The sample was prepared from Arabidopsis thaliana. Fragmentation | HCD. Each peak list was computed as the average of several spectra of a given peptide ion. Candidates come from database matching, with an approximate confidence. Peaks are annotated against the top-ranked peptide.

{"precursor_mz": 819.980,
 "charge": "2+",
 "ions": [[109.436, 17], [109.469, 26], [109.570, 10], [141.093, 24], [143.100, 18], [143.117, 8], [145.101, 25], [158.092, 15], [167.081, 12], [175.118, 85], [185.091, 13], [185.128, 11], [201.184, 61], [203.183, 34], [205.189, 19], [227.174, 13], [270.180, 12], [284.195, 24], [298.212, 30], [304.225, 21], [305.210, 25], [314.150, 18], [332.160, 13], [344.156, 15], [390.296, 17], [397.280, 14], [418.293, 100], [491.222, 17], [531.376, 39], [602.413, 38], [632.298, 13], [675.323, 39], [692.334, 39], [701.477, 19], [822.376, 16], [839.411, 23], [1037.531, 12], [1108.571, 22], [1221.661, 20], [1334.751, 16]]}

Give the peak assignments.
- y1, 175.118
- y6, 692.334
- y7, 839.411
- y9, 1037.531
- y10, 1108.571
- y11, 1221.661
- b1, 418.293
- b2, 531.376
- b3, 602.413
- b4, 701.477
- y1-NH3, 158.092
- y3-NH3, 344.156
- y4-NH3, 491.222
- y7-NH3, 822.376
- a1, 390.296
- internal-PS-H2O, 167.081
- internal-PS, 185.091
- internal-IA, 185.128
- internal-AVV, 270.180
- internal-IAV, 284.195
- internal-FPS-H2O, 314.150
- internal-FPS, 332.160
- intact tag, 305.210

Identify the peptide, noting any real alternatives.
[iTRAQ8plex]-LIAVVFPSFGER, confident

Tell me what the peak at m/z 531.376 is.
Identity of m/z 531.376: b2 - the first 2 residues (LI), charge 1+.

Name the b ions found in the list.
b1, b2, b3 and b4.

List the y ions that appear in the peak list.
y1, y6, y7, y9, y10 and y11.